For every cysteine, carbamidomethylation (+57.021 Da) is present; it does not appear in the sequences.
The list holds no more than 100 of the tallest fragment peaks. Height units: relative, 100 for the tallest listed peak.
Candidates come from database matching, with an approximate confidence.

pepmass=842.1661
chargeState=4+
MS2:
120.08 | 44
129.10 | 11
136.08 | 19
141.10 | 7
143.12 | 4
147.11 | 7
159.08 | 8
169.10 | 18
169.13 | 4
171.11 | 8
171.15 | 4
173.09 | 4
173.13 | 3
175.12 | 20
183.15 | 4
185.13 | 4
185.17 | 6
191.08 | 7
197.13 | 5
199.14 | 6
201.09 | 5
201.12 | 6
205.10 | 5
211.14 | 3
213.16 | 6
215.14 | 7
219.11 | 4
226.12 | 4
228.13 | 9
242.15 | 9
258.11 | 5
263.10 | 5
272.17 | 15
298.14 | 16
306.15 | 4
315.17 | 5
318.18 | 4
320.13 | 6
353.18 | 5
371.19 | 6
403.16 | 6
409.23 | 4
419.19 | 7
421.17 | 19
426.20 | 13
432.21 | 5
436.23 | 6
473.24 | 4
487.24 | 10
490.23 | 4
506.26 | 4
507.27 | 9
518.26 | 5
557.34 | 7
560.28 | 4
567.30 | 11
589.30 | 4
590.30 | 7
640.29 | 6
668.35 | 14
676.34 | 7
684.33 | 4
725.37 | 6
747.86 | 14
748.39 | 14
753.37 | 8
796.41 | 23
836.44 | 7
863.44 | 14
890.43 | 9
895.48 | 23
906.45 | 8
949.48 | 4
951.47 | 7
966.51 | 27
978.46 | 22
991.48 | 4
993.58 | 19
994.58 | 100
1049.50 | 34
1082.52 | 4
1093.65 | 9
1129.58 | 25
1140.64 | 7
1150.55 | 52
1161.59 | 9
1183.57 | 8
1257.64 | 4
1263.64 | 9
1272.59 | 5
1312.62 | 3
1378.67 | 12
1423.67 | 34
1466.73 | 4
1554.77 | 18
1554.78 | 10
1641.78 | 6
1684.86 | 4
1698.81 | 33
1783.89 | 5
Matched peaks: 175.12 y1; 272.17 y2; 409.23 y3; 567.30 y5; 668.35 y6; 796.41 y7; 895.48 y8; 966.51 y9; 1129.58 y10; 1257.64 y11; 1554.77 y14; 640.29 b6; 753.37 b7; 890.43 b8; 991.48 b9; 1161.59 b11; 1423.67 b13; 747.86 b14++; 1641.78 b15; 1698.81 b16; 906.45 b17++; 949.48 y9-NH3; 487.24 b9-H2O++; 205.10 a2; 298.14 PAE internal; 318.18 LGF internal; 320.13 GFD internal; 403.16 EQY-H2O internal; 421.17 EQY internal; 426.20 PAEQ internal; 120.08 imm(F); 136.08 imm(Y)
Sequence: MTGHNVLHTLGFDAFGLPAEQYAVQTGTHPR [near certain, 99%]
PTMs: none | Chemical formula: C150H225N43O44S | Monoisotopic mass: 3364.6411 Da | Protein match: Leucine--tRNA ligase (leuS, A0ABY3Z6D1) | Position in protein: 93-123 | Protein's organism: Streptomyces rimosus | Neutral mass: 3364.635 Da | Order not shown by the fragments: M1-V6, L10-G11, F12-D13, P18-E20, G27-T28

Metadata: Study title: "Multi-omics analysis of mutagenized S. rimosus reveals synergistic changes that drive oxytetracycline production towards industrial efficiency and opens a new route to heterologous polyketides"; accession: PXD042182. Taxon: Streptomyces rimosus subsp. rimosus. Protease: trypsin. The instrument was Q Exactive HF. The software merged each recognised isotope cluster into one peak at charge 1.